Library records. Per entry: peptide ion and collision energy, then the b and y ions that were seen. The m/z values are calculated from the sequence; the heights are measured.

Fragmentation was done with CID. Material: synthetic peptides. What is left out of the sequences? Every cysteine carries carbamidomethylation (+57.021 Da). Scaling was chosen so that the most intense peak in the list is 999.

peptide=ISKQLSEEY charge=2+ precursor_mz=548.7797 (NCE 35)
> 182.081(400) y1+
> 201.123(140) b2+
> 311.124(270) y2+
> 329.218(70) b3+
> 393.721(40) b7++
> 440.166(180) y3+
> 448.722(10) y7++
> 457.277(250) b4+
> 458.243(609) b8++
> 492.238(30) y8++
> 527.198(729) y4+
> 570.361(999) b5+
> 640.282(150) y5+
> 657.393(280) b6+
> 768.341(210) y6+
> 786.436(490) b7+
> 896.436(490) y7+
> 915.478(739) b8+
> 983.468(370) y8+

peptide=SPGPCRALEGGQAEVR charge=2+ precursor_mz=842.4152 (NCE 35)
> 274.187(320) y2+
> 403.230(30) y3+
> 420.213(20) b8++
> 474.267(70) y4+
> 499.197(20) b5+
> 515.270(20) y10++
> 541.756(30) b11++
> 593.320(40) y11++
> 605.785(20) b12++
> 641.304(70) b13++
> 655.298(140) b6+
> 659.347(50) y6+
> 673.336(40) y12++
> 705.825(70) b14++
> 716.369(859) y7+
> 721.862(210) y13++
> 726.335(70) b7+
> 750.373(999) y14++
> 755.359(50) b15++
> 798.899(130) y15++
> 845.411(70) y8+
> 958.495(130) y9+
> 968.462(689) b9+
> 1025.483(30) b10+
> 1029.532(290) y10+
> 1082.505(60) b11+
> 1185.633(20) y11+
> 1210.563(110) b12+
> 1281.600(100) b13+
> 1410.643(789) b14+
> 1509.711(220) b15+

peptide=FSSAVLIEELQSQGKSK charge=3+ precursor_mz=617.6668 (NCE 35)
> 235.108(60) b2+
> 492.245(20) b5+
> 547.320(10) y5+
> 567.293(20) y10++
> 605.329(270) b6+
> 623.836(20) y11++
> 680.378(210) y12++
> 729.912(160) y13++
> 765.430(100) y14++
> 808.946(999) y15++
> 852.462(240) y16++

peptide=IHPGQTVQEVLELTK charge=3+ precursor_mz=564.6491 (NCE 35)
> 174.605(20) b3++
> 248.160(60) y2+
> 251.150(110) b2+
> 302.189(30) y5++
> 317.669(70) b6++
> 351.723(70) y6++
> 361.245(80) y3+
> 367.203(909) b7++
> 416.245(80) y7++
> 431.233(400) b8++
> 480.274(589) y8++
> 490.287(290) y4+
> 495.754(400) b9++
> 529.808(150) y9++
> 533.283(110) b5+
> 545.288(749) b10++
> 580.332(50) y10++
> 601.830(260) b11++
> 603.371(519) y5+
> 634.331(260) b6+
> 644.361(20) y11++
> 666.351(200) b12++
> 672.872(20) y12++
> 702.440(300) y6+
> 721.398(430) y13++
> 722.893(210) b13++
> 733.399(500) b7+
> 773.417(380) b14++
> 789.928(20) y14++
> 831.482(460) y7+
> 861.458(90) b8+
> 959.541(999) y8+
> 990.500(40) b9+
> 1089.569(20) b10+